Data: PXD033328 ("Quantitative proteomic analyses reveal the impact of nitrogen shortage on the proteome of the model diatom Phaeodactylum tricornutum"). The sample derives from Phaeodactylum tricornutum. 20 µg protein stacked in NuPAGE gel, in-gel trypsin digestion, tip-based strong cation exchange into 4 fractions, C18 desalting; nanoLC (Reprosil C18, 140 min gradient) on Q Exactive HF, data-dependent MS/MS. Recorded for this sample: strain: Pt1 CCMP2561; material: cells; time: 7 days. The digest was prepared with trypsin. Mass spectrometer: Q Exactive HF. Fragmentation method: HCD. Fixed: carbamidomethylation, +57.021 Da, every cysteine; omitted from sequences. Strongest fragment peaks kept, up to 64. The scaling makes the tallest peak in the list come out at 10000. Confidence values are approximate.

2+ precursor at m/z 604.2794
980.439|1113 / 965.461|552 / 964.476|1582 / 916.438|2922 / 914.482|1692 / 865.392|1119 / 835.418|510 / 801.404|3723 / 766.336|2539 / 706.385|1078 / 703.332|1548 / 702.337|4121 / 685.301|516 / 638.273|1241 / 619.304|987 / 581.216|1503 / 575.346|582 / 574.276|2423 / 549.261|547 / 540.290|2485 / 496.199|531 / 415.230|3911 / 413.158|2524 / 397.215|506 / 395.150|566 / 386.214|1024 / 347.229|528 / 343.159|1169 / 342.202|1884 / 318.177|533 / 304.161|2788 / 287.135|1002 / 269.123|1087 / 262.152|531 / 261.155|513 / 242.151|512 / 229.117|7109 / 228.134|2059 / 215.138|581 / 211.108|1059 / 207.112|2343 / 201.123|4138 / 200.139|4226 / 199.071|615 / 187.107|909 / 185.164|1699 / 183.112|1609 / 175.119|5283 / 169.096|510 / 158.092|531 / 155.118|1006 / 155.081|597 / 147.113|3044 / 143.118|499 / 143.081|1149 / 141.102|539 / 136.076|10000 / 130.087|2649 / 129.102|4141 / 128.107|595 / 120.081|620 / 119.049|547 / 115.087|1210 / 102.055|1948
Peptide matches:
- NLDVM[+15.9949]EEVSR (high, 90%)
Monoisotopic mass: 1206.5551 Da
Mass error: -8.9 ppm
Precursor neutral mass: 1206.544 Da
What each peak is: 102.055: imm(E); 158.092: y1-NH3; 175.119: y1; 200.139: a2; 211.108: b2-NH3; 228.134: b2; 262.152: y2; 343.159: b3; 619.304: y5; 702.337: y6-CH4SO; 766.336: y6; 801.404: y7-CH4SO; 865.392: y7; 916.438: y8-CH4SO; 980.439: y8